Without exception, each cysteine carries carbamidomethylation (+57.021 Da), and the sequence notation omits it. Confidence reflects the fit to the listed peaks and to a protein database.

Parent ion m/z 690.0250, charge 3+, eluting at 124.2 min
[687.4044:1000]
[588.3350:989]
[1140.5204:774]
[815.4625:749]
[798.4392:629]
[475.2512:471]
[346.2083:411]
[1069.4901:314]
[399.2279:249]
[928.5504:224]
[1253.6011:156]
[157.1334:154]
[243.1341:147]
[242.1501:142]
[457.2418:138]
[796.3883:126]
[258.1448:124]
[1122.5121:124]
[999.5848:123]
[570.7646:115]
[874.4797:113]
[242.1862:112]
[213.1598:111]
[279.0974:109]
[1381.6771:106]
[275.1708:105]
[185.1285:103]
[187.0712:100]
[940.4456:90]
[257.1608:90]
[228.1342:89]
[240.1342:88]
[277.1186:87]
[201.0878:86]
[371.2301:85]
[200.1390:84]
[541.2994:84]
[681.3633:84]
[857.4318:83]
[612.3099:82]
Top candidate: LKEFYDSGEALQVLEAQK (prob. 99%)
Modifications: none
Elemental formula: C93H146N22O31
Theoretical neutral mass: 2067.0524 Da
Precursor error: +0.4 ppm
Share of listed intensity explained: 95%
Backbone bonds with an ion: 13 of 17
From protein: Beta lactamase (cphA2, O67103)
Residues: 121-138
Neutral mass: 2067.053 Da
Fragment annotation:
[687.4044:1000] (y6)
[588.3350:989] (y5)
[1140.5204:774] (b10)
[815.4625:749] (y7)
[798.4392:629] (y7-17)
[475.2512:471] (y4)
[346.2083:411] (y3)
[1069.4901:314] (b9)
[399.2279:249] (y7-18^2)
[928.5504:224] (y8)
[1253.6011:156] (b11)
[157.1334:154] (int(AL-28))
[243.1341:147] (int(LE))
[242.1501:142] (int(LQ))
[457.2418:138] (y4-18)
[796.3883:126] (b6)
[258.1448:124] (y2-17)
[1122.5121:124] (b10-18)
[999.5848:123] (y9)
[570.7646:115] (b10^2)
[874.4797:113] (none)
[242.1862:112] (b2)
[213.1598:111] (int(VL))
[279.0974:109] (int(YD))
[1381.6771:106] (b12)
[275.1708:105] (y2)
[185.1285:103] (int(AL))
[187.0712:100] (int(GE))
[940.4456:90] (b8)
[257.1608:90] (y2-18)
[228.1342:89] (int(QV))
[240.1342:88] (none)
[277.1186:87] (int(EF))
[201.0878:86] (int(EA))
[371.2301:85] (b3)
[200.1390:84] (int(QV-28))
[541.2994:84] (none)
[681.3633:84] (b5)
[857.4318:83] (none)
[612.3099:82] (none)

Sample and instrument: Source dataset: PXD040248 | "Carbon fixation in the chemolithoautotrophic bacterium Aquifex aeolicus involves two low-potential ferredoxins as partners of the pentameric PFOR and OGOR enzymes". In terms of species, the sample is from Aquifex aeolicus. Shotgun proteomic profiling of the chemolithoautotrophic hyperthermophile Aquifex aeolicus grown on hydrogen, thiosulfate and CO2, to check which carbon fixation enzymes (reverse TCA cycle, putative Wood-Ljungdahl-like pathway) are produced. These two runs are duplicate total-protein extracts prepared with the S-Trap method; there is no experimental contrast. Experimental condition: strain: VF5; material: cells; medium: SME mineral medium with H2/CO2 and thiosulfate; time: late exponential phase; extract: soluble fraction. The proteins had been digested by trypsin. Instrument and fragmentation method: Q Exactive, HCD.